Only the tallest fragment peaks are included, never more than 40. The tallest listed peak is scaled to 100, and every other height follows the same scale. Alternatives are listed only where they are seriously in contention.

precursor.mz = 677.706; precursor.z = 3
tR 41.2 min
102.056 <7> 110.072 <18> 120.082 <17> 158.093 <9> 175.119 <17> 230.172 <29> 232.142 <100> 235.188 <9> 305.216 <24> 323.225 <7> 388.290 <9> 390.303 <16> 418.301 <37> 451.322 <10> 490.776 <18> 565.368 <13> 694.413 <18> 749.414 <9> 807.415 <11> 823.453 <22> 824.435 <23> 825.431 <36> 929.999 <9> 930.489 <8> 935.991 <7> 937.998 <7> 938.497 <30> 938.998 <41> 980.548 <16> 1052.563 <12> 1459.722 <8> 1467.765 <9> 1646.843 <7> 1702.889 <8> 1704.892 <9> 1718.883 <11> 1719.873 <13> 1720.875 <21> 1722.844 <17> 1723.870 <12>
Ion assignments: y1 175.119, y2 232.142, y6 980.548, y6++ 490.776, y11++ 807.415, b1 418.301, b2 565.368, b3 694.413, b4 823.453, y1-NH3 158.093, a1 390.303, internal DSNK[+304.2071] 749.414, imm(E) 102.056, imm(F) 120.082, cleaved tag 305.216
What it could be: {"[+304.2071]-LFEELDSNK[+304.2071]DGR": "99%"}
Chemical formula: C76[13C]14H145N19[15N]4O29; Cleavages seen: 7 of 11; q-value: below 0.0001; Source protein: Mitochondrial adenyl nucleotide antiporter SLC25A23 (Slc25a23, Q6GQS1); Position in protein: 17-28; Measured neutral mass: 2030.096 Da; Order not shown by the fragments: L5-D6, S7-D10

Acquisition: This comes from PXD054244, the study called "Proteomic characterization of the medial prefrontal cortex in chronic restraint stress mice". The sample was obtained from Mus musculus. Recorded for this sample: material: medial prefrontal cortex. enzyme=trypsin. Instrument used: Orbitrap Fusion Lumos.